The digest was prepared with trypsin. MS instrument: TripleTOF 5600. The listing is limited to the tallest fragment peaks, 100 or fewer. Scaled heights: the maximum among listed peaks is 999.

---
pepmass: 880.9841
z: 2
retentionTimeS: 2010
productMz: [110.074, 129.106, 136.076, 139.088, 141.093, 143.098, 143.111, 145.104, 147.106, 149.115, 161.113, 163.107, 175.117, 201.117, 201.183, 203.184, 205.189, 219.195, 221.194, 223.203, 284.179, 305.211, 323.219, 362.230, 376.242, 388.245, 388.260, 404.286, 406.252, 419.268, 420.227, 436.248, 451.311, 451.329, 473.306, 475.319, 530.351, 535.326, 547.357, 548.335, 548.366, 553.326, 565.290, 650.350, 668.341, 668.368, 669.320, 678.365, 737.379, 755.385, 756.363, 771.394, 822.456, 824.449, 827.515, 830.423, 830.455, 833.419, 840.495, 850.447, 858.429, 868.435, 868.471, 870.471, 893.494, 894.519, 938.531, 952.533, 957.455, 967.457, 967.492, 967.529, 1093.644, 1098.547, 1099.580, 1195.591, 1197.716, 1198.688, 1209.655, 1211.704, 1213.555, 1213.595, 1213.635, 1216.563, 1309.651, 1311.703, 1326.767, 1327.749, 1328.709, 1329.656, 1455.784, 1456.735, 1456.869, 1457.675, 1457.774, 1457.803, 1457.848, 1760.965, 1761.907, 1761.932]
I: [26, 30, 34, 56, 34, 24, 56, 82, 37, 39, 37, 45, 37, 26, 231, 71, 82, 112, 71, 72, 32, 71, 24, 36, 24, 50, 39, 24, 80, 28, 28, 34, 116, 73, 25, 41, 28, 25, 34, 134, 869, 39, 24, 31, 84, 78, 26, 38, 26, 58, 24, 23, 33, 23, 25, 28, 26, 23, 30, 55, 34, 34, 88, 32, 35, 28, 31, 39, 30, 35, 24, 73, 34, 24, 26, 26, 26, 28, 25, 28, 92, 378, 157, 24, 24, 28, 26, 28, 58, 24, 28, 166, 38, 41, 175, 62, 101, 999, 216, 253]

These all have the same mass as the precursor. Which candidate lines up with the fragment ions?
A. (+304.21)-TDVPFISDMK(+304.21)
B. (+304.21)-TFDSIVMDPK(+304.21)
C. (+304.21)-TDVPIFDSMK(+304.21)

Answer: B
Matched b and y ion counts: 2 for A, 11 for B and 2 for C.

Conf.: 0.99
Ions assigned: whole tag = 305.21, b1 = 406.25, y1 = 451.31, b2-H2O = 535.33, y2 = 548.37, b2 = 553.33, b3-H2O = 650.35, b3 = 668.37, y9(2+) = 678.37, b4-H2O = 737.38, b4 = 755.39, b5-H2O = 850.45, b5 = 868.47, y5 = 893.49, b6 = 967.53, y7 = 1093.64, b8-H2O = 1195.59, b8 = 1213.60, precursor = 1760.97